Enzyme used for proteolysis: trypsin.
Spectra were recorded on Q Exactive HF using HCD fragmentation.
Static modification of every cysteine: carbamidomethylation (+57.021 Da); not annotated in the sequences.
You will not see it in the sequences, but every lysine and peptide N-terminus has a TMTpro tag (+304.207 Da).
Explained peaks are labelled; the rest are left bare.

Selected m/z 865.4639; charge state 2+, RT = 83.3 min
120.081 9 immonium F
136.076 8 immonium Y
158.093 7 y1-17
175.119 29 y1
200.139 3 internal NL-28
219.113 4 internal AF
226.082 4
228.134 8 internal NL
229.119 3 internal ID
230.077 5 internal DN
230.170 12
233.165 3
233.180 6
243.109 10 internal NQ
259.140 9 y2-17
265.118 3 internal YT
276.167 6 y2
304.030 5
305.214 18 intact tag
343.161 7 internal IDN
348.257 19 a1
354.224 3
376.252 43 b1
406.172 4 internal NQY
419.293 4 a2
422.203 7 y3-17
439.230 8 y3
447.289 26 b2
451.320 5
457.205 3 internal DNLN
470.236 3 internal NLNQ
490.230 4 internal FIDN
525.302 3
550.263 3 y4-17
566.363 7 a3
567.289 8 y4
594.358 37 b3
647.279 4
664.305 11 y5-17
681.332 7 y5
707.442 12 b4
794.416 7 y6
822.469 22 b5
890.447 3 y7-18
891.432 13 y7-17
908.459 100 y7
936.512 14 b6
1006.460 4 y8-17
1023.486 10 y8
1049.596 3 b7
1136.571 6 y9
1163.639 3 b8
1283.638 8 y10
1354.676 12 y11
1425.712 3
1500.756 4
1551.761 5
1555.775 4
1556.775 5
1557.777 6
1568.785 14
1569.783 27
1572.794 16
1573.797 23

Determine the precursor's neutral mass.
1728.913 Da, which is the difference m/z − 1.00728 multiplied by 2.

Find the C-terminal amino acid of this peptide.
Arginine, symbol R.

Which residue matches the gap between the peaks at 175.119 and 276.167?
Between the peaks lies a gap of 101.048, matching threonine (T), for which the residue mass is 101.048.

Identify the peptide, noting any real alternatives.
AAFIDNLNQYTR
Estimated probability: 0.99

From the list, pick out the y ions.
y1, y2, y3, y4, y5, y6, y7, y8, y9, y10 and y11.

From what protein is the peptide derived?
Kynurenine--oxoglutarate transaminase 3 (Kyat3, Q58FK9), residues 88 to 99; it is shared, with other genes numbering 1.

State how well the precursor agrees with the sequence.
The m/z calculates to 865.4633, so the error is +0.7 ppm.